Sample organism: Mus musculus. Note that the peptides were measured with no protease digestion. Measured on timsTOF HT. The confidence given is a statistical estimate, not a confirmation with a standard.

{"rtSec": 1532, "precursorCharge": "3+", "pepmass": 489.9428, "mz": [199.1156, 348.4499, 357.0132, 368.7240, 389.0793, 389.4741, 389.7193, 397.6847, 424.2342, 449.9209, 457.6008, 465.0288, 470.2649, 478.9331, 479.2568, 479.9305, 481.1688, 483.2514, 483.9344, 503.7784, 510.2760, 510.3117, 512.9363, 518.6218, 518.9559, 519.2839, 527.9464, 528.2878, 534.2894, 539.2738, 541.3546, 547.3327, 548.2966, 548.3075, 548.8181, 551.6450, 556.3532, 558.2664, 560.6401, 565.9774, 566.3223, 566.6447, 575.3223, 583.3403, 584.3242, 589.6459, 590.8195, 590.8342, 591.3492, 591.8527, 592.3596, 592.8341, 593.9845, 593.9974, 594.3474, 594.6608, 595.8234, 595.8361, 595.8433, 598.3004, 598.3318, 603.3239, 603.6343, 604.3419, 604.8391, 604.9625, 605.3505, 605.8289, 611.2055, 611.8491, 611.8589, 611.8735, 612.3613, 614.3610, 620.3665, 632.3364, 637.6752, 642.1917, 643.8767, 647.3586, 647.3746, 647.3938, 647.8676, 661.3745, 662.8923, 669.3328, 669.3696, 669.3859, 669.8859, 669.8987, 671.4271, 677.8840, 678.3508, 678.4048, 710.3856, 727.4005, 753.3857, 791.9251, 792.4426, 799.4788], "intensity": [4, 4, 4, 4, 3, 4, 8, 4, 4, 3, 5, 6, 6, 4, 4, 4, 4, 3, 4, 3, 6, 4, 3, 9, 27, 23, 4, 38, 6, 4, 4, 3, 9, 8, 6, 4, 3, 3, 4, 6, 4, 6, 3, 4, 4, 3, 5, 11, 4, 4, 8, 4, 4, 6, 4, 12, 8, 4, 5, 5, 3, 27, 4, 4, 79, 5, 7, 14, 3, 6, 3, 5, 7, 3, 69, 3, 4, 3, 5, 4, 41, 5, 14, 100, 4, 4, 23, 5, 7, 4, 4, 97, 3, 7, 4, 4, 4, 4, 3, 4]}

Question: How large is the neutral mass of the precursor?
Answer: 1466.807 Da, where the mass equals 3 times (m/z − 1.00728).

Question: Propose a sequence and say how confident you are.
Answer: (+42.01)-ADGGRVAQARALLQ
Reliability: firm

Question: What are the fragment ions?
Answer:
671.4271 → y6
799.4788 → y7
591.8527 → y11²⁺
620.3665 → y12²⁺
677.8840 → y13²⁺
598.3004 → b6
669.3328 → b7
548.2966 → b11²⁺
604.8391 → b12²⁺
661.3745 → b13²⁺
583.3403 → y11-NH3²⁺
611.8589 → y12-NH3²⁺
669.3696 → y13-NH3²⁺
539.2738 → b11-H2O²⁺
595.8234 → b12-H2O²⁺
483.9344 → parent-H2O³⁺

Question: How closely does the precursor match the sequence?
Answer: The mass error is +7.6 ppm, as the calculated m/z is 489.9391.

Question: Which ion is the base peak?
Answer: Peak m/z 661.3745 -> b13²⁺: the first 13 residues (ADGGRVAQARALL), charge 2+.

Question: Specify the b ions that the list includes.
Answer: b6, b7, b11, b12 and b13.

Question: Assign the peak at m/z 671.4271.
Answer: The peak at m/z 671.4271 is the ion y6, which here means the last 6 residues (ARALLQ), charge 1+.